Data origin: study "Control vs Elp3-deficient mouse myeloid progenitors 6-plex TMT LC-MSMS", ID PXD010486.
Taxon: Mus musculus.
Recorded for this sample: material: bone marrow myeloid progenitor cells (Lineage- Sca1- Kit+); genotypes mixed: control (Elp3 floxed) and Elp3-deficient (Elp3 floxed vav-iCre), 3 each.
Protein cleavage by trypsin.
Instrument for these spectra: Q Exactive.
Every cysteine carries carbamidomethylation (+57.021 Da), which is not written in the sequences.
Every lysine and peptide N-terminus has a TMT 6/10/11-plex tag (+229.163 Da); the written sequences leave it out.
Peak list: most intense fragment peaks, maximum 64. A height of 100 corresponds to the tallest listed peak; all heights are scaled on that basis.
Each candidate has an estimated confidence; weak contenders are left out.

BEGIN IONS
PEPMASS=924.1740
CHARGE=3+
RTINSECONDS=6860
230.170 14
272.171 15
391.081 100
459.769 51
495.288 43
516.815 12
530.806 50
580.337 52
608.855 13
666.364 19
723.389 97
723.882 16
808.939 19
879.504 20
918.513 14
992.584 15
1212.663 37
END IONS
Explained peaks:
| m/z | ion |
|---|---|
| 272.171 | y2 +PR |
| 879.504 | y7 |
| 992.584 | y8 +I |
| 1212.663 | y10 +GY |
| 918.513 | b4 |
| 459.769 | b4^2 |
| 495.288 | b5^2 +A |
| 530.806 | b6^2 +A |
| 580.337 | b7^2 +V |
| 608.855 | b8^2 +G |
| 666.364 | b9^2 +D |
| 723.389 | b10^2 +N |
| 230.170 | whole tag |
Candidates:
  KDTDAAVGDNIGYITFVLFPR, probability 0.99
PTMs: only the fixed ones; Theoretical neutral mass: 2769.5107 Da; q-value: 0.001; Source protein: Actin-related protein 2/3 complex subunit 2 (Arpc2, Q9CVB6); Protein positions: 210-230; Specificity: one end was not made by the enzyme